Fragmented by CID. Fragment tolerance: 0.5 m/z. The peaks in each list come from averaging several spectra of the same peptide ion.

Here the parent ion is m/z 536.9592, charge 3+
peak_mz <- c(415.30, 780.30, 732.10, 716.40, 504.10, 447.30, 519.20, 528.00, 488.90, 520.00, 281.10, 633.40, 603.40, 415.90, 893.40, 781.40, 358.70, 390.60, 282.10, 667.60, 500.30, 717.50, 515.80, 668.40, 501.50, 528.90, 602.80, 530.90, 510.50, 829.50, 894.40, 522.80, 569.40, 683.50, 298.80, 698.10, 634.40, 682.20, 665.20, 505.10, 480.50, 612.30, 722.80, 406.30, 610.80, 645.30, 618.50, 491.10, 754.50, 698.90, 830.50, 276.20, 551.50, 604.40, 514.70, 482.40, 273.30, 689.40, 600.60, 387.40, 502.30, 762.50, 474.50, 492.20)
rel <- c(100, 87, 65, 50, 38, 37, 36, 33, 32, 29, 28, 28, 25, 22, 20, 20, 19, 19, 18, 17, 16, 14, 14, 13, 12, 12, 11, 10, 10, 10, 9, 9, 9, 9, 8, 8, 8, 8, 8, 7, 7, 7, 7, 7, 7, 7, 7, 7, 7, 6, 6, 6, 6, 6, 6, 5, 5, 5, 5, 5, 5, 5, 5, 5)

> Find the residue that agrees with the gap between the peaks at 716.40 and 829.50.
The observed gap, 113.10, agrees with the residue mass of leucine or isoleucine (L/I), 113.08.

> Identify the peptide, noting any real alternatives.
RPYSVILFDEIEK, 0.99

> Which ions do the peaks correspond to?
{"276.20": "y_2", "633.40": "y_5", "780.30": "y_6", "390.60": "y_6^2+", "893.40": "y_7", "447.30": "y_7^2+", "603.40": "b_5", "716.40": "b_6", "358.70": "b_6^2+", "829.50": "b_7", "415.30": "b_7^2+", "488.90": "b_8^2+", "610.80": "b_10^2+", "667.60": "b_11^2+", "732.10": "b_12^2+", "500.30": "y_4-H2O", "504.10": "b_4 or y_8^2+", "604.40": "b_5 isotope", "634.40": "y_5 isotope", "717.50": "b_6 isotope", "781.40": "y_6 isotope", "830.50": "b_7 isotope", "894.40": "y_7 isotope"}

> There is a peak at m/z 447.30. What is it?
m/z 447.30 is identified as y_7^2+, representing the last 7 residues (LFDEIEK), charge 2+.

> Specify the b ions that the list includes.
b5, b6, b7, b8, b10, b11 and b12.